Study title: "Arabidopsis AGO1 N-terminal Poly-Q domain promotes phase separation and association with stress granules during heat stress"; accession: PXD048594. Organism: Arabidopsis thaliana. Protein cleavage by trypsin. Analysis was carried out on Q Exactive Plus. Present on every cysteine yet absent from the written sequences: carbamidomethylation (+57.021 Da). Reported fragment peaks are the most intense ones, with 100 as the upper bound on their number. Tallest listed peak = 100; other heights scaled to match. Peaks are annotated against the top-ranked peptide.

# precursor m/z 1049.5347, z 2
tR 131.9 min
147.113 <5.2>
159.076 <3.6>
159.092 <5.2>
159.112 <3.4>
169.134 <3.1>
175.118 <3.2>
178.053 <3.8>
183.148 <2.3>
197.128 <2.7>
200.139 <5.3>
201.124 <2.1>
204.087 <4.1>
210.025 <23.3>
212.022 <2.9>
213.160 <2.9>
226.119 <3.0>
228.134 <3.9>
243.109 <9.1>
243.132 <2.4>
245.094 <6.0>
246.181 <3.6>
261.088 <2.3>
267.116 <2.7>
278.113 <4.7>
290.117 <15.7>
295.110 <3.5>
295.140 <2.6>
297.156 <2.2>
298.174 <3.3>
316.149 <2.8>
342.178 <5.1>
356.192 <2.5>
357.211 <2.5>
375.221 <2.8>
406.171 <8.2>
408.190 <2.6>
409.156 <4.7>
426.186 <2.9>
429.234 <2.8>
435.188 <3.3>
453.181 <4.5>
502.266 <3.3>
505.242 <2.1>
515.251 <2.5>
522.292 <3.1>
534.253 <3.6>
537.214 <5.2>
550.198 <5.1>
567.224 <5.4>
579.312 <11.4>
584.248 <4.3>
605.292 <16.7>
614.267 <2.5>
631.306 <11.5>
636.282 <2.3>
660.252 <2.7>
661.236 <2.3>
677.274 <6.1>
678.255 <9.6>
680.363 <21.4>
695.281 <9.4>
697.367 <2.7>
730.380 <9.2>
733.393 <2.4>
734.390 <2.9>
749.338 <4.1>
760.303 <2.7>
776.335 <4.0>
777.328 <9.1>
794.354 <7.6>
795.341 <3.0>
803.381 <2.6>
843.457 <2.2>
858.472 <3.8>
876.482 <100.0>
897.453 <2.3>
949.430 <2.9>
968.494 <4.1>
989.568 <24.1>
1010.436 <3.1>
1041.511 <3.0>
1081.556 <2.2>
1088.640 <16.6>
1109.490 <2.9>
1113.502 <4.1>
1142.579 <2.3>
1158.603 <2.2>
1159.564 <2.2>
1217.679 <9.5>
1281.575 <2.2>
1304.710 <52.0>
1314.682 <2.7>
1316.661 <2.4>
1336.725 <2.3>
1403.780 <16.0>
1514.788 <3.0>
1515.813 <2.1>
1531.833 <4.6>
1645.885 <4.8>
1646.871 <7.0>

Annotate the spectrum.
m/z 876.482: y8
m/z 1304.710: y12
m/z 989.568: y9
m/z 680.363: y6
m/z 1088.640: y10
m/z 1403.780: y13
m/z 290.117: b3
m/z 631.306: PVTGFE internal
m/z 579.312: y5
m/z 678.255: b6-NH3
m/z 1217.679: y11
m/z 695.281: b6
m/z 777.328: b7-NH3
m/z 243.109: NQ internal
m/z 406.171: YNQ internal
m/z 794.354: b7
m/z 677.274: b6-H2O
m/z 567.224: b5
m/z 200.139: QV-CO internal
m/z 537.214: MYNQ internal
m/z 147.113: y1
m/z 550.198: b5-NH3
m/z 342.178: NQV internal
m/z 1645.885: y15
m/z 278.113: YN internal
m/z 409.156: MYN internal
m/z 1531.833: y14
m/z 453.181: b4
m/z 776.335: b7-H2O
m/z 228.134: QV internal
m/z 858.472: y8-H2O
m/z 246.181: y2
m/z 159.076: b2
m/z 295.110: MY internal
m/z 502.266: PVTGF internal
m/z 435.188: TGFE internal
m/z 298.174: PVT internal
m/z 522.292: y4
m/z 169.134: PV-CO internal
m/z 1010.436: b9
m/z 1109.490: b10
m/z 213.160: VI internal
m/z 429.234: SEVI internal
m/z 316.149: VSE internal
m/z 375.221: y3
m/z 197.128: PV internal
m/z 267.116: MY-CO internal
m/z 357.211: y3-H2O
m/z 201.124: VT internal
m/z 505.242: YNQV internal

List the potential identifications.
SAMYNQVSEVIPVTGFEVK
Reliability: 0.99

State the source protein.
SAP domain-containing protein (C24_LOCUS20727, A0A5S9Y107), residues 208 to 226 (shared; other genes: 3).

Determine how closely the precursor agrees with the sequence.
Calculated m/z: 1049.5299; error: +4.6 ppm.

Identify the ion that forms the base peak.
m/z 876.482: y8, the last 8 residues (PVTGFEVK), charge 1+.

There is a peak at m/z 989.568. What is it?
The signal at m/z 989.568 corresponds to y9, namely the last 9 residues (IPVTGFEVK), charge 1+.